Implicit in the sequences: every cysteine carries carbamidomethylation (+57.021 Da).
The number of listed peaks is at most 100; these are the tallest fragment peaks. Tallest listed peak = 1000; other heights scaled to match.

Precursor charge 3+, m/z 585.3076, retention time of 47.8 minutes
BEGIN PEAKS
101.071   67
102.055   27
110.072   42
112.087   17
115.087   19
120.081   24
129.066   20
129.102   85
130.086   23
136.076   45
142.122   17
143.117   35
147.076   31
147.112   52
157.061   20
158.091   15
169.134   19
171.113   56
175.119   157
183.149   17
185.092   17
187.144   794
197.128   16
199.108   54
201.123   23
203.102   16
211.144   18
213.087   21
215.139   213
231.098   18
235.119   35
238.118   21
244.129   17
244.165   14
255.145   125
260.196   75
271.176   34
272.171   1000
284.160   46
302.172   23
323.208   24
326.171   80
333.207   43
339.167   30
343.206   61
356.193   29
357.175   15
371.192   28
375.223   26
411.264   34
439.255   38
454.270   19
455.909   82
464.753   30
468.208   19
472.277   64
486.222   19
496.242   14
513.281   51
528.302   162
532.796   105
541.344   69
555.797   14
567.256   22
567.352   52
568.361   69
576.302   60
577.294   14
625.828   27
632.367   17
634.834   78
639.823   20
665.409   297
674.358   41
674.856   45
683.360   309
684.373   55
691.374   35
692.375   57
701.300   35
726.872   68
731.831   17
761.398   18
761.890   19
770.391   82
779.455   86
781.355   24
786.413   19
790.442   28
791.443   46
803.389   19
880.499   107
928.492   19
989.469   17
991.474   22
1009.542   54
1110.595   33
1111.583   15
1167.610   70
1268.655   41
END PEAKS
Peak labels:
272.171 y2+
187.144 a2+
683.360 y13++
665.409 y6+
215.139 b2+
175.119 y1+
255.145 y2-NH3+
880.499 y8+
779.455 y7+
770.391 y15++
634.834 y12++
1167.610 y11+
568.361 y5+
726.872 y14++
343.206 y3+
171.113 internal PT-CO
1009.542 y9+
199.108 internal PT
284.160 b3-H2O+
674.856 y13-H2O++ isotope
333.207 y6++
1268.655 y12+
674.358 y13-H2O++
1110.595 y10+
371.192 b4-H2O+
102.055 imm. E
625.828 y12-H2O++
323.208 internal PPK
201.123 internal LS
302.172 b3+
213.087 internal TE-H2O
486.222 internal PTGTE
231.098 internal TE
185.092 internal SP
112.087 imm. R-NH3
203.102 internal TE-CO
197.128 b2-H2O+
357.175 internal PTGT
158.091 y1-NH3+
555.797 y10++
What it could be: {"TLSSPTGTETNPPKAPR": "99%"}
Modifications: none | Molecular formula: C74H124N22O27 | Calculated monoisotopic mass: 1752.9006 Da | Precursor error: +0.2 ppm | Explained intensity: 66% | Bond coverage: 14 of 16 | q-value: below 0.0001 | Organism: Mus musculus | Precursor neutral mass: 1752.901 Da

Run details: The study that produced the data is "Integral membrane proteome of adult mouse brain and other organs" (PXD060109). The sample analysed here came from Mus musculus. Recorded for this sample: genotype: wild type; material: kidney; extract: integral membrane fraction (carbonate-extracted); time: adult. Enzyme used for proteolysis: trypsin.